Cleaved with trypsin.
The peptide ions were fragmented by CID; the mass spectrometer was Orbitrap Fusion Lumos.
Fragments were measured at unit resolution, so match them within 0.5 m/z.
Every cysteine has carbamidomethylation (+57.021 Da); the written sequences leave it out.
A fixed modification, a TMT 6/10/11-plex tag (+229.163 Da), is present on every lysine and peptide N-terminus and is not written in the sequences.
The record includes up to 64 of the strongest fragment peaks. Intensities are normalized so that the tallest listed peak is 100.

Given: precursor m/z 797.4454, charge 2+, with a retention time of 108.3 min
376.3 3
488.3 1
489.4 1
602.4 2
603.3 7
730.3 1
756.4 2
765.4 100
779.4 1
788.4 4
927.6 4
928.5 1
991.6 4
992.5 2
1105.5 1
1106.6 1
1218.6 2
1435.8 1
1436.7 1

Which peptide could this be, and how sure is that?
EEDM[Oxidation]LELLK
Match confidence: near certain

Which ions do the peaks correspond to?
376.3: y1+ | 488.3: b2+ | 489.4: y2+ | 602.4: y3+ | 603.3: b3+ | 788.4: parent-H2O++ | 991.6: y6+ | 992.5: b6+ | 1105.5: b7+

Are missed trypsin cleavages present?
It has none.

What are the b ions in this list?
b2, b3, b6 and b7.

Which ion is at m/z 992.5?
m/z 992.5, ion b6+, the first 6 residues (EEDMLE), charge 1+.

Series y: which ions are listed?
y1, y2, y3 and y6.